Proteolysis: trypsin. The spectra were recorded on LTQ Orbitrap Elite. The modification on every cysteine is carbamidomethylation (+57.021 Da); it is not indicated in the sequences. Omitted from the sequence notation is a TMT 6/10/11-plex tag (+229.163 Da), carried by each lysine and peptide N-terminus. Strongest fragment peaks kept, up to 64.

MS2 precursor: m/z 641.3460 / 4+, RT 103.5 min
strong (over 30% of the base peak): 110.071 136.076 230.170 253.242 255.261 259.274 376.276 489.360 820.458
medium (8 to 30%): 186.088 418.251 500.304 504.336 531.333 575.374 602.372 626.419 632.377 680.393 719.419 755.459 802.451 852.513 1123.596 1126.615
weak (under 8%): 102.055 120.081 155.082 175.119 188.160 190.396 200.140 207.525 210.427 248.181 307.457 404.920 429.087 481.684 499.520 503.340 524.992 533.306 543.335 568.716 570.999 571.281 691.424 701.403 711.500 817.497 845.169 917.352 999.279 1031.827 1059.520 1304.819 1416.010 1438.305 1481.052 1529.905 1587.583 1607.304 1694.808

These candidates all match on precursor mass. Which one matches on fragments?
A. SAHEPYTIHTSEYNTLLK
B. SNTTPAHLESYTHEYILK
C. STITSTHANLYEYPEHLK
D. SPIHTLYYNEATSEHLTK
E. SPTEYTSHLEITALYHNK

Which one? C, STITSTHANLYEYPEHLK. Matches among the b and y ions: 3 for A, 3 for B, 11 for C, 2 for D and 2 for E.

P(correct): 0.99
Identified fragments: 376.276 is y1; 489.360 is y2; 626.419 is y3; 755.459 is y4; 852.513 is y5; 1123.596 is y17 2+; 418.251 is b2; 531.333 is b3; 632.377 is b4; 719.419 is b5; 820.458 is b6; 1126.615 is y7-H2O; 701.403 is b5-H2O; 802.451 is b6-H2O; 503.340 is a3; 691.424 is a5; 186.088 is internal AN; 102.055 is imm(E); 110.071 is imm(H); 136.076 is imm(Y); 230.170 is tag ion